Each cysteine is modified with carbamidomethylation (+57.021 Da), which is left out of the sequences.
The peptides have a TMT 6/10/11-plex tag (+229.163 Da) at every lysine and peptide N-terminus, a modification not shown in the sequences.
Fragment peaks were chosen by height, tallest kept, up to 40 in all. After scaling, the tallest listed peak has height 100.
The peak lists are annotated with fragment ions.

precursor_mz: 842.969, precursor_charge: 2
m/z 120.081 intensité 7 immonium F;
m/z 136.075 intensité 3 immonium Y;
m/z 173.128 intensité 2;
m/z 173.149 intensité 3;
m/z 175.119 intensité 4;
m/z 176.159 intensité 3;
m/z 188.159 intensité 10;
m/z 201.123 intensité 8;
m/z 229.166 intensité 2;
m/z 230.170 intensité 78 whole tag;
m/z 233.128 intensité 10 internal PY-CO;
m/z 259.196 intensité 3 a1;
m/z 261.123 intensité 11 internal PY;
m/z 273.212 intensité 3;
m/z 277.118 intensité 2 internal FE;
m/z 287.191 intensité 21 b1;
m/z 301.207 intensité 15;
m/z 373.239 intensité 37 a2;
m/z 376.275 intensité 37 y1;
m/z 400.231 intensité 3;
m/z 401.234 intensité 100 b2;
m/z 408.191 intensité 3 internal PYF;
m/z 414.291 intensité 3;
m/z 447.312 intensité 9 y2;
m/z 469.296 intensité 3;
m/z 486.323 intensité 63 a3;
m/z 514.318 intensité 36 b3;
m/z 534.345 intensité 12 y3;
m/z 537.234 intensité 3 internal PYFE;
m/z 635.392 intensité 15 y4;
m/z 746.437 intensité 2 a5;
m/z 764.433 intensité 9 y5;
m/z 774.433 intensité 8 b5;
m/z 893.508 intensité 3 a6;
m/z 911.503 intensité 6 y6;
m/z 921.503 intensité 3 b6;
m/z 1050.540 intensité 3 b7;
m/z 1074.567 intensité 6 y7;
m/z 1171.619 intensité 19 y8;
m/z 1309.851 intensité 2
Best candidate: GNIPYFETSAK (almost certain, 99%)
Modified residues: only the fixed ones
Molecular formula: C72[13C]8H123N15[15N]2O22
Calculated monoisotopic mass: 1683.9238 Da
Intensity explained: 89%
Backbone bonds with an ion: 10 of 10
Stretches of unproven order: none

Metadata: Cleaved with trypsin. The measurements used Q Exactive as the mass spectrometer and HCD for fragmentation.